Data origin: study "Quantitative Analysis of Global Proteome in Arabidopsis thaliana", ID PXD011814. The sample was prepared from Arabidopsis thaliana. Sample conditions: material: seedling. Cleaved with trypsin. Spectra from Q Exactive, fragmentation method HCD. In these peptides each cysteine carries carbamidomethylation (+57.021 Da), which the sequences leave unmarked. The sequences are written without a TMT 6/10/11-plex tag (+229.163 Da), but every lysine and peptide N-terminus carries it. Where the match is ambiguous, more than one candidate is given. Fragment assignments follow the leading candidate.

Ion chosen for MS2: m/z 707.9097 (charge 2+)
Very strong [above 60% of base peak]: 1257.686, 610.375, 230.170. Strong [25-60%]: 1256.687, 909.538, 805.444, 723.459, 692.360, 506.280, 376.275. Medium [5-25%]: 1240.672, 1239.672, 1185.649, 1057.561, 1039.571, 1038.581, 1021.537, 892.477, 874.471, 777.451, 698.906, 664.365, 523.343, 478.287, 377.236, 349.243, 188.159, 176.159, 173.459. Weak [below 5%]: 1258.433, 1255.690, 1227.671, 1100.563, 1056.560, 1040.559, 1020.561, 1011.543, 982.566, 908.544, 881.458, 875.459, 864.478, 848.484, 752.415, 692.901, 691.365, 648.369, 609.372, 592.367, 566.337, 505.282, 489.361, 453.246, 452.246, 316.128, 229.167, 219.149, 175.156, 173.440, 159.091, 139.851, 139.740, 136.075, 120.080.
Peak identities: 376.275 y1 +K, 523.343 y2 +F, 610.375 y3 +S, 723.459 y4 +I, 909.538 y5 +W, 1038.581 y6 +E, 377.236 b1 +F, 506.280 b2 +E, 692.360 b3 +W, 805.444 b4 +I, 892.477 b5 +S, 592.367 y3-H2O, 1020.561 y6-H2O, 874.471 b5-H2O, 1021.537 b6-H2O, 349.243 a1, 478.287 a2, 664.365 a3, 777.451 a4, 864.478 a5, 698.906 parent-H2O++, 316.128 EW internal, 120.080 imm F, 159.091 imm W, 230.170 whole tag
First choice: FEWISFK - 99%
Theoretical neutral mass: 1413.8062 Da
Intensity explained: 66%
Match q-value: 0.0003
Observed mass: 1413.805 Da